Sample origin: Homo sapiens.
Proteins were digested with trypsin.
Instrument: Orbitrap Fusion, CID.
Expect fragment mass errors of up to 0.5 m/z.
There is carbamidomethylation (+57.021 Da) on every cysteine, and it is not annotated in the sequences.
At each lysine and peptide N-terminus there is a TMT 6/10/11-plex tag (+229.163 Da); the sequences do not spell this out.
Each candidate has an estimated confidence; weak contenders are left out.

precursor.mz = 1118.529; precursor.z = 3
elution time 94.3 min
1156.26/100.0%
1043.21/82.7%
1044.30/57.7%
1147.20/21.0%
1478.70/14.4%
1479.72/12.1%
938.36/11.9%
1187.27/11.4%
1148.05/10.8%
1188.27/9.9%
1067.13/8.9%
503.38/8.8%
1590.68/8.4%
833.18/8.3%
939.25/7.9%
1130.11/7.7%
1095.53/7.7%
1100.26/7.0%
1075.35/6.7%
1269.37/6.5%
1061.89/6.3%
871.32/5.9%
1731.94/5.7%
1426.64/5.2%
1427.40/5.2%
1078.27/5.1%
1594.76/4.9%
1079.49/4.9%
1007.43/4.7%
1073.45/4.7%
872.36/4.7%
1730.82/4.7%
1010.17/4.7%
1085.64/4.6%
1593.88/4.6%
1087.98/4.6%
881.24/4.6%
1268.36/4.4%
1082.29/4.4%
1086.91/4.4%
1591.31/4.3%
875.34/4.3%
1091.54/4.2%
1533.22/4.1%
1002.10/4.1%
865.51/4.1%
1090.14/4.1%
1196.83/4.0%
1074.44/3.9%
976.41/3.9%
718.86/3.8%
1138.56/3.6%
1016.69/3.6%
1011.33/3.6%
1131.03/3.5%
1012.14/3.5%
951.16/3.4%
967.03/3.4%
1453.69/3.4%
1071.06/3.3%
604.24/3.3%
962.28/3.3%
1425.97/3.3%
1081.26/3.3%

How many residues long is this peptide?
31 residues long.

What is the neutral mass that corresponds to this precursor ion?
Applying (m/z − 1.00728) × 3 yields 3352.565 Da.

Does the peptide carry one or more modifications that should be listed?
No, there is none to report.

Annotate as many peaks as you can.
1156.26 → y23++
1043.21 → y21++ or b8+
1147.20 → y23-H2O++ or y23-NH3++
1478.70 → y15+
1479.72 → y15+ iso1
938.36 → b16++
1187.27 → y12+
1188.27 → y12+ iso1
503.38 → b2+
1590.68 → b30++
871.32 → b6+
875.34 → y8+
967.03 → b17++
1453.69 → b12+
604.24 → y5+
962.28 → y9+
1425.97 → y29++

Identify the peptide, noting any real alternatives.
* CLPAAEGDPQGQGLHDGSFGPASGTLGQEDR (confident)

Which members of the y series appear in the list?
y5, y8, y9, y12, y15, y23 and y29.